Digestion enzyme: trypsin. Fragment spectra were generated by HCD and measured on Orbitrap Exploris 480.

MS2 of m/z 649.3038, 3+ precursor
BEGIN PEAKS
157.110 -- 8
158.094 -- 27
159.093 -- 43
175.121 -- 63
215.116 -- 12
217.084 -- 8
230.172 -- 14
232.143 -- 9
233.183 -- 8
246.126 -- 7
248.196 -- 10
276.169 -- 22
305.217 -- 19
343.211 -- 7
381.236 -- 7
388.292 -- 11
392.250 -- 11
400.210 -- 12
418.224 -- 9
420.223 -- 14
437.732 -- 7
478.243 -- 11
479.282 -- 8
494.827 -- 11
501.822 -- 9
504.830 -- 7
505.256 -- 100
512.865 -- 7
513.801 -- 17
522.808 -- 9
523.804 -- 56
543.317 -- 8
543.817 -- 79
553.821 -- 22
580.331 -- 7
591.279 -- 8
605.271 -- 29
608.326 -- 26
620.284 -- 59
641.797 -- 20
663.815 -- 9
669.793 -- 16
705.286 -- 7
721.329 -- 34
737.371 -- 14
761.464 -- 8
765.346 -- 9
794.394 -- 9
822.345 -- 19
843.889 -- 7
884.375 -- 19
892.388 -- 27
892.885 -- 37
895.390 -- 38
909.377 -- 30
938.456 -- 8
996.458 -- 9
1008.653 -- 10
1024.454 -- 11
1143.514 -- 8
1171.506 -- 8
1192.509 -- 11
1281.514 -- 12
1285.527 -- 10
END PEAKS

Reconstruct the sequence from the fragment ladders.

The precursor is at m/z 649.3038, its charge is 3+, and its neutral mass is 1944.890 Da.

y series, read from the C-terminus, starting from water plus a proton (19.018):
y1 175.121: +156.103 = R
y2 232.143: +57.022 = G
y3 418.224: +186.081 = W
y4 505.256: +87.032 = S
y5 620.284: +115.028 = D
y7 822.345: +202.061 = a gap, perhaps A + M, or C + V, or D + S
y8 909.377: +87.032 = S
The gap from the last y ion to the whole peptide (MH+) is 1036.52, which corresponds to residues not identified by this step

For the b series, read from the N-terminus and start from a proton (1.007):
b1 392.250: +391.243 = S with the terminal +304.21
b2 479.282: +87.032 = S
b3 608.326: +129.044 = E
b4 737.371: +129.045 = E
b5 794.394: +57.023 = G

Across the two ladders, b 794.394 to the complement of y 909.377: 243.13 = a gap, perhaps R + S

What the steps support is [TMTpro]-SSEEG[gap 243.13]S[gap 202.061]DSWGR; they leave the rest open.

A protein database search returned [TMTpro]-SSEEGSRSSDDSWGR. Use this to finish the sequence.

Gap 243.13 -> SR (243.133)
Gap 202.061 -> SD (202.059)
The whole peptide comes to 1944.873 Da, against 1944.890 measured.

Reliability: 0.99
Assigned peaks: {"157.110": "y(1)-H2O", "158.094": "y(1)-NH3", "159.093": "immonium W", "175.121": "y(1)", "215.116": "y(2)-NH3", "217.084": "int(SE)", "232.143": "y(2)", "305.217": "whole tag", "392.250": "b(1)", "400.210": "y(3)-H2O", "418.224": "y(3)", "479.282": "b(2)", "505.256": "y(4)", "580.331": "a(3)", "605.271": "y(11) 2+", "608.326": "b(3)", "620.284": "y(5)", "663.815": "b(10) 2+", "669.793": "y(12) 2+", "721.329": "b(11) 2+", "737.371": "b(4)", "794.394": "b(5)", "822.345": "y(7)", "909.377": "y(8)", "1192.509": "y(11)-NH3"}